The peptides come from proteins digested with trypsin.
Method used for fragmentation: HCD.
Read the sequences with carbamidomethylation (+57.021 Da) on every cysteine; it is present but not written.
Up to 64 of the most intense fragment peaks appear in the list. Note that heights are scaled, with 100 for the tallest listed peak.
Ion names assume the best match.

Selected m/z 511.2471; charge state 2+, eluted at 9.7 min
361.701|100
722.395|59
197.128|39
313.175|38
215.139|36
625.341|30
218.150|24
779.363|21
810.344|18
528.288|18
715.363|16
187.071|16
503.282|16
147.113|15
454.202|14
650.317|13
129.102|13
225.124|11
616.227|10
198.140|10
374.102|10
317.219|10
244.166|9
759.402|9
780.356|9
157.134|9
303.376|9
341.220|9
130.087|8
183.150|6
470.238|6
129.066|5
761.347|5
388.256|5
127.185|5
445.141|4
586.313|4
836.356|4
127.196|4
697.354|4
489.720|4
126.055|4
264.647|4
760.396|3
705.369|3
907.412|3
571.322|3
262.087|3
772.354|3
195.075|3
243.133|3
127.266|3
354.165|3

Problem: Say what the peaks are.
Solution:
147.113 → y1+ +K
218.150 → y2+ +A
317.219 → y3+ +V
388.256 → y4+ +A
503.282 → y5+ +D
650.317 → y6+ +M[Oxidation]
779.363 → y7+ +E
243.133 → b2+ +EI
129.102 → y1-H2O+
130.087 → y1-NH3+
715.363 → y7-CH4SO+
761.347 → y7-H2O+
225.124 → b2-H2O+
354.165 → b3-H2O+
616.227 → b5-H2O+
215.139 → a2+

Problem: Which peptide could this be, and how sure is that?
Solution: {"EIEM[Oxidation]DAVAK": "99%"}